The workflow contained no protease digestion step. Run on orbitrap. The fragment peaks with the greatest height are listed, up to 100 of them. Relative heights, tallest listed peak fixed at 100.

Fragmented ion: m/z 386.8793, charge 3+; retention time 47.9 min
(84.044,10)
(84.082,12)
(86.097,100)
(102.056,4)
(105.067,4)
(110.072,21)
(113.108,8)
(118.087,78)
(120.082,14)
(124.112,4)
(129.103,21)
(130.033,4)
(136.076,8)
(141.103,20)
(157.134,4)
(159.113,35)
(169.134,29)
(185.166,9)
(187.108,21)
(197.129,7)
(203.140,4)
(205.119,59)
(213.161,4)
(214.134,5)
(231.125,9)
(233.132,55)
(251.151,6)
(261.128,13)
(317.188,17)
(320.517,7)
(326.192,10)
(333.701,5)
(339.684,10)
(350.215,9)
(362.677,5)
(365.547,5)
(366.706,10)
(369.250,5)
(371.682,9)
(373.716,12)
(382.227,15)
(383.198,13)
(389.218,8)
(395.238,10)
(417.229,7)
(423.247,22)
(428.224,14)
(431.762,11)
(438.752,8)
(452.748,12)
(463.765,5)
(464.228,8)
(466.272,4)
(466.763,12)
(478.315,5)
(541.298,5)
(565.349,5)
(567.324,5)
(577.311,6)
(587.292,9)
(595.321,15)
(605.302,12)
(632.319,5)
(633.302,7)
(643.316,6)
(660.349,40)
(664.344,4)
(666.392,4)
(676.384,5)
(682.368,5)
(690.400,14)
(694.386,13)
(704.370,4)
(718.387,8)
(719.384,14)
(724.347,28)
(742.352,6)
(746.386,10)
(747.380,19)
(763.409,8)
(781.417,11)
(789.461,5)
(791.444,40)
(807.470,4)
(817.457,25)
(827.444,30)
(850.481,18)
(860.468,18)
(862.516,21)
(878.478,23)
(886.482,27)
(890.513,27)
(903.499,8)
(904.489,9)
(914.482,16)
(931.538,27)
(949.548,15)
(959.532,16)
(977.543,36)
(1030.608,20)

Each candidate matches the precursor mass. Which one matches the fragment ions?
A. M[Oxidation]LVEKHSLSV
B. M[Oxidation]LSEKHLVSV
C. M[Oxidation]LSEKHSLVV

B, i.e. M[Oxidation]LSEKHLVSV.

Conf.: very strong
What each peak is: 118.087 -> y1, 205.119 -> y2, 261.128 -> b2, 605.302 -> b5, 742.352 -> b6, 371.682 -> b6^2, 428.224 -> b7^2, 187.108 -> y2-18, 197.129 -> b2-64, 541.298 -> b5-64, 587.292 -> b5-18, 724.347 -> b6-18, 362.677 -> b6-18^2, 791.444 -> b7-64, 890.513 -> b8-64, 977.543 -> b9-64, 233.132 -> a2, 365.547 -> prec-64^3, 478.315 -> internal KHLV, 84.044 -> imm. E-18, 84.082 -> imm. K-17, 86.097 -> imm. L/I, 102.056 -> imm. E, 110.072 -> imm. H